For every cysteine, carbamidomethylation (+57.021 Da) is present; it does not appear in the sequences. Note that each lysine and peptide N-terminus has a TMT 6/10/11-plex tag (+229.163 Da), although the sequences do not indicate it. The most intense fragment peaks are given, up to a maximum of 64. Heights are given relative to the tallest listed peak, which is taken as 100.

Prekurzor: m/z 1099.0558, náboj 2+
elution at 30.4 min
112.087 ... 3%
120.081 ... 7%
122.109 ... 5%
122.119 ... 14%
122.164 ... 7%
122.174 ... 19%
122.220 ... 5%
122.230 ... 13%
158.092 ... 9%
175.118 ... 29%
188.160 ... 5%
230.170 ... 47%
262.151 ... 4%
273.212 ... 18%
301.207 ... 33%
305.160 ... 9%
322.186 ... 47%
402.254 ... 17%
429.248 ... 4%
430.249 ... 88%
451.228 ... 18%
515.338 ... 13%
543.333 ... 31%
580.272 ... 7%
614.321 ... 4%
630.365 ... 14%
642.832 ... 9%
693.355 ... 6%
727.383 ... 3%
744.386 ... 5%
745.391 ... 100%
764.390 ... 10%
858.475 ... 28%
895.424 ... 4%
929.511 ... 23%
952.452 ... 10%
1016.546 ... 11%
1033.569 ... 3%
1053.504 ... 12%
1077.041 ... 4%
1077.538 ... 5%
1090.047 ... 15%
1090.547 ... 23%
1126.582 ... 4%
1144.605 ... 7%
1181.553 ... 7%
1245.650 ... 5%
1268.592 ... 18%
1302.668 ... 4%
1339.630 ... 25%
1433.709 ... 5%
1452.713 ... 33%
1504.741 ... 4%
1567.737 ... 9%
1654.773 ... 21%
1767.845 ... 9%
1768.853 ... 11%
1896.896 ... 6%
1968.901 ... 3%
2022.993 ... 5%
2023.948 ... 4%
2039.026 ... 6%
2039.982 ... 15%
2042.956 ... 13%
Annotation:
m/z 112.087: immonium R-17
m/z 120.081: immonium F
m/z 158.092: y1-17
m/z 175.118: y1
m/z 230.170: whole tag
m/z 273.212: a1
m/z 301.207: b1
m/z 305.160: y2-17
m/z 322.186: y2
m/z 402.254: a2
m/z 430.249: b2
m/z 451.228: y3
m/z 515.338: a3
m/z 543.333: b3
m/z 580.272: y4
m/z 630.365: b4
m/z 693.355: y5
m/z 727.383: b5-18
m/z 745.391: b5
m/z 764.390: y6
m/z 858.475: b6
m/z 895.424: y7
m/z 929.511: b7
m/z 952.452: y8
m/z 1016.546: b8
m/z 1053.504: y9
m/z 1090.047: parent-18^2
m/z 1090.547: parent-17^2
m/z 1126.582: b9-18
m/z 1144.605: b9
m/z 1181.553: y10
m/z 1245.650: b10
m/z 1268.592: y11
m/z 1302.668: b11
m/z 1339.630: y12
m/z 1433.709: b12
m/z 1452.713: y13
m/z 1504.741: b13
m/z 1567.737: y14
m/z 1654.773: y15
m/z 1767.845: y16
m/z 1768.853: y16+i
m/z 1896.896: y17
m/z 2022.993: b17
Candidate: AEISDIASQTGMALEEFR
Confidence: confident, 99%
Close rivals: none in contention
Chemical formula: C91[13C]4H154N23[15N]O33S
Theoretical neutral mass: 2196.0935 Da
Matched intensity: 84%
Source protein: RNA polymerase sigma factor RpoD (rpoD, A0A3T1CIW0)
Protein positions: 396-413
Organism: Qipengyuania flava
Neutral mass: 2196.097 Da

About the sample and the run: Derived from Qipengyuania flava. Digestion enzyme: trypsin. Instrument: Q Exactive Plus; fragmentation: HCD.